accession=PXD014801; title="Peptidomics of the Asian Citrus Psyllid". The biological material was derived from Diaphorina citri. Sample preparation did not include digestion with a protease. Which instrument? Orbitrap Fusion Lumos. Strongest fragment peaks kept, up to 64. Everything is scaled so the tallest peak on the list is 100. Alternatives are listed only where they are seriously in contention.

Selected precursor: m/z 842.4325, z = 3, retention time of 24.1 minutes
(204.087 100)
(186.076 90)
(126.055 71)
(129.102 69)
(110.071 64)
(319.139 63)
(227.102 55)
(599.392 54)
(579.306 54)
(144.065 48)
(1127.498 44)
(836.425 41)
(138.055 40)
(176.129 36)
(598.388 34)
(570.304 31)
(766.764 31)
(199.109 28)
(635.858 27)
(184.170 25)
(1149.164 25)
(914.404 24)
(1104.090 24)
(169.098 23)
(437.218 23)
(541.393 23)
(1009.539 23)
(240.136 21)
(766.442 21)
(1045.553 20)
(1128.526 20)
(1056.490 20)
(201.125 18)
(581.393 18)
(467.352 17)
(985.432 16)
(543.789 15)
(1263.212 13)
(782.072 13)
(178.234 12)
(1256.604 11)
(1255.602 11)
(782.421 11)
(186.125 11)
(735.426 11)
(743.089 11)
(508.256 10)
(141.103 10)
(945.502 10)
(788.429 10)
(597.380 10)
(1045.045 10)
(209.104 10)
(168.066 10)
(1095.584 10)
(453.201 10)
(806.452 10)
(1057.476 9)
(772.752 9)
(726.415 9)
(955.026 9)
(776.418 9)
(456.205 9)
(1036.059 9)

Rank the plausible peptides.
EVAHAKAEHLAIKAAAAHSYHHY
Confidence: 0.99

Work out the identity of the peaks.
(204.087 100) unassigned
(186.076 90) unassigned
(126.055 71) unassigned
(129.102 69) unassigned
(110.071 64) immonium H
(319.139 63) y2
(227.102 55) unassigned
(599.392 54) unassigned
(579.306 54) b11²⁺
(144.065 48) unassigned
(1127.498 44) y10
(836.425 41) b8
(138.055 40) unassigned
(176.129 36) unassigned
(598.388 34) unassigned
(570.304 31) b11-H2O²⁺
(766.764 31) unassigned
(199.109 28) unassigned
(635.858 27) b12²⁺
(184.170 25) unassigned
(1149.164 25) unassigned
(914.404 24) y7
(1104.090 24) b21²⁺
(169.098 23) unassigned
(437.218 23) b4
(541.393 23) unassigned
(1009.539 23) y18²⁺
(240.136 21) unassigned
(766.442 21) unassigned
(1045.553 20) y19²⁺ iso1
(1128.526 20) unassigned
(1056.490 20) y9
(201.125 18) a2
(581.393 18) unassigned
(467.352 17) unassigned
(985.432 16) y8
(543.789 15) b10²⁺
(1263.212 13) unassigned
(782.072 13) unassigned
(178.234 12) unassigned
(1256.604 11) y11 iso1
(1255.602 11) y11
(782.421 11) unassigned
(186.125 11) unassigned
(735.426 11) b14²⁺
(743.089 11) unassigned
(508.256 10) b5
(141.103 10) unassigned
(945.502 10) b19-NH3²⁺
(788.429 10) unassigned
(597.380 10) unassigned
(1045.045 10) y19²⁺
(209.104 10) unassigned
(168.066 10) unassigned
(1095.584 10) b21-NH3²⁺
(453.201 10) unassigned
(806.452 10) b16²⁺
(1057.476 9) unassigned
(772.752 9) unassigned
(726.415 9) b14-H2O²⁺
(955.026 9) unassigned
(776.418 9) unassigned
(456.205 9) y3
(1036.059 9) y19-H2O²⁺

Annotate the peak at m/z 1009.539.
That's y18²⁺ at m/z 1009.539, in other words the last 18 residues (KAEHLAIKAAAAHSYHHY), charge 2+.

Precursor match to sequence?
The computed m/z is 842.4314; the error is therefore +1.3 ppm.